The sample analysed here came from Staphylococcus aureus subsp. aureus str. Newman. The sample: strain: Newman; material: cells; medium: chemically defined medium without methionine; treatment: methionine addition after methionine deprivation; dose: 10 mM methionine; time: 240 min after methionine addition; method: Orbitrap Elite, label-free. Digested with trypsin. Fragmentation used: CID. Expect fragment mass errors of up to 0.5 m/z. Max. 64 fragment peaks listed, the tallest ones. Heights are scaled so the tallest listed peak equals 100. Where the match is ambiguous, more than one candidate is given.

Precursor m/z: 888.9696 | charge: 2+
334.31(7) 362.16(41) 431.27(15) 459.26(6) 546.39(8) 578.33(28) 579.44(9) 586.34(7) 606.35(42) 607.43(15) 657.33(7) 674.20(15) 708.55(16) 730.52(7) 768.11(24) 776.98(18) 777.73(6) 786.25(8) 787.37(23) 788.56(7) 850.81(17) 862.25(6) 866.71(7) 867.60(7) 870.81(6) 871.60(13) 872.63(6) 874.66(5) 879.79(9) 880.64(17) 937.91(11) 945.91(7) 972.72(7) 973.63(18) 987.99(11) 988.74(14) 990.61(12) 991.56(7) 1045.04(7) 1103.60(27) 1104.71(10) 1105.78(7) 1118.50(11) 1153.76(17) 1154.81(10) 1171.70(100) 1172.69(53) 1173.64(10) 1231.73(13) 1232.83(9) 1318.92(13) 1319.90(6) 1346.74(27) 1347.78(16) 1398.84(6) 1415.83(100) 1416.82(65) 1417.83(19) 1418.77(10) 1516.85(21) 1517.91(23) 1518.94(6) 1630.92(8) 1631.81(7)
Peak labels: 1171.70 is y11; 1415.83 is y13; 1416.82 is y13 iso1; 1172.69 is y11 iso1; 606.35 is b5; 362.16 is b3; 578.33 is a5; 1346.74 is b12; 1103.60 is b10; 768.11 is y14-H2O^2+; 787.37 is b7-NH3 or y7; 1517.91 is b14 iso1; 1516.85 is b14; 973.63 is y9; 776.98 is y14^2+; 1153.76 is y11-H2O; 708.55 is y13^2+; 1347.78 is b12 iso1; 607.43 is b5 iso1; 431.27 is y4; 1231.73 is b11; 990.61 is b9; 1154.81 is y11-H2O iso1; 1104.71 is b10 iso1; 1232.83 is b11 iso1; 546.39 is y5; 1630.92 is b15; 334.31 is a3; 991.56 is b9 iso1; 657.33 is y6-NH3; 1631.81 is b15 iso1; 586.34 is y11^2+; 459.26 is b4; 1398.84 is y13-NH3
What it could be:
#1 [Gln->pyro-Glu]-QLHPFPTSVIQDAVNK [confident]
Modifications: cyclisation to pyroglutamate on the N-terminus; Chemical formula: C81H125N21O24; Calculated monoisotopic mass: 1775.9206 Da; Explained intensity: 74%; Cleavages seen: 11 of 15; Source protein: Pyruvate flavodoxin ferredoxin oxidoreductase, alpha subunit (porA, A0A0H3K8F3); Precursor neutral mass: 1775.925 Da; Order not shown by the fragments: Q1-L2, P6-T7, S8-V9, A13-V14